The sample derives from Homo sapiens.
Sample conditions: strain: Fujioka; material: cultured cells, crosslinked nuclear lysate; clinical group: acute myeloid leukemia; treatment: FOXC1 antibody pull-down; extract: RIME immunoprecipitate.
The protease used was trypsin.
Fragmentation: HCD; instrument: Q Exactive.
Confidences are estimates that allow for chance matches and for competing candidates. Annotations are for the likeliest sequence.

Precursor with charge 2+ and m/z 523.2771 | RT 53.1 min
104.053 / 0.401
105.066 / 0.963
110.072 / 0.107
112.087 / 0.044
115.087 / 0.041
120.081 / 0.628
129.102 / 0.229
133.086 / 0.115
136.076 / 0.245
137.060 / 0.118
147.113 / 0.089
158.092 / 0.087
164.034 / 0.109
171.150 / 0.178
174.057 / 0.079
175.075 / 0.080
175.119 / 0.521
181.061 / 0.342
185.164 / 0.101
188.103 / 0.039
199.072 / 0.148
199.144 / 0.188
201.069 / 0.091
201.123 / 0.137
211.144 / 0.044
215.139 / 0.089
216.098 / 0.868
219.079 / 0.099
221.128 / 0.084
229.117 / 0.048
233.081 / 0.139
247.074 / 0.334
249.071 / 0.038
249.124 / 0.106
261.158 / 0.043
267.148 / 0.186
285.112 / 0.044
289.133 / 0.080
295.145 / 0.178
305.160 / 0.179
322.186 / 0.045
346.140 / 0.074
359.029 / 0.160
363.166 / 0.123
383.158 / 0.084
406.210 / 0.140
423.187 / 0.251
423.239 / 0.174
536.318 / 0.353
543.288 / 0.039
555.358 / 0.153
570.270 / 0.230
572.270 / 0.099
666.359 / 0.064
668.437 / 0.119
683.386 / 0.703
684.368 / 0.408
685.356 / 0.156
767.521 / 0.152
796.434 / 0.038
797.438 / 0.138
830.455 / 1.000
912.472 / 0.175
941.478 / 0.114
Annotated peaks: {"y1 +R": 175.119, "y2 +F": 322.186, "y3 +T": 423.239, "y4 +I": 536.318, "y5 +F": 683.386, "y6 +F": 830.455, "b2 +SQ": 216.098, "b3 +F": 363.166, "y1-17": 158.092, "y2-17": 305.160, "y3-17": 406.210, "y5-17": 666.359, "y7-17": 941.478, "b2-17": 199.072, "b3-17": 346.140, "a2": 188.103, "int IT": 215.139, "int TF-28": 221.128, "int TF": 249.124, "int FI": 261.158, "int FF-28": 267.148, "int FF": 295.145, "immonium R-17": 112.087, "immonium F": 120.081}
Leading candidate: SQFFITFR (99%)
PTMs: none; Formula: C51H72N12O12; Monoisotopic mass: 1044.5393 Da; Error: +0.4 ppm; Bond coverage: 6 of 7; Protein match: RING-type E3 ubiquitin-protein ligase PPIL2 (PPIL2, Q13356); Species: Homo sapiens; Measured neutral mass: 1044.540 Da; Residues the ladder does not order: S1-Q2